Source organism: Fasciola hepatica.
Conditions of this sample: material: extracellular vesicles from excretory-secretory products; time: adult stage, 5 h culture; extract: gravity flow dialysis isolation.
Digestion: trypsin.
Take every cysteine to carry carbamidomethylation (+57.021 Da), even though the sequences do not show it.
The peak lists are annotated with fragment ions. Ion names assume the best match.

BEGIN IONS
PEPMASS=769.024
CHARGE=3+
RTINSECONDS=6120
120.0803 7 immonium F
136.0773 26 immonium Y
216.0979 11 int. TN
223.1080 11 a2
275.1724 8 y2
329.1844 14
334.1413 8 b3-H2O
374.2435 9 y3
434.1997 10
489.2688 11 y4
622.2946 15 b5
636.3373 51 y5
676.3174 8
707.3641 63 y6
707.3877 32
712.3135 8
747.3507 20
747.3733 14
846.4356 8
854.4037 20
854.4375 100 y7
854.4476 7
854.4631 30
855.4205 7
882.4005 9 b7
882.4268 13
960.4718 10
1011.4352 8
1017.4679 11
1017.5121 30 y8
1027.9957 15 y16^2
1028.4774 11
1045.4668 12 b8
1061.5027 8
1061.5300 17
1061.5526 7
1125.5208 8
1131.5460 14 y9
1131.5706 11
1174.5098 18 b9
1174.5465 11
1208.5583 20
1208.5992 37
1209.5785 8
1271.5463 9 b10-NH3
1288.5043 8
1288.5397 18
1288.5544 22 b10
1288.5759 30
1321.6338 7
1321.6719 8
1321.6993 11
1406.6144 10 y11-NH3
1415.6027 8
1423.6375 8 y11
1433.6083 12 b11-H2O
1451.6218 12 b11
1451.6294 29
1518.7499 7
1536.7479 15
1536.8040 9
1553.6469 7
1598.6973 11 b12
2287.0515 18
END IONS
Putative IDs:
- YSTNRPYYENYFAFDVQK: confident, 99%
Modified residues: none
Monoisotopic mass: 2304.0487 Da
Bonds covered: 12 of 17
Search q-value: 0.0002
Taxon: Fasciola hepatica
Measured neutral mass: 2304.050 Da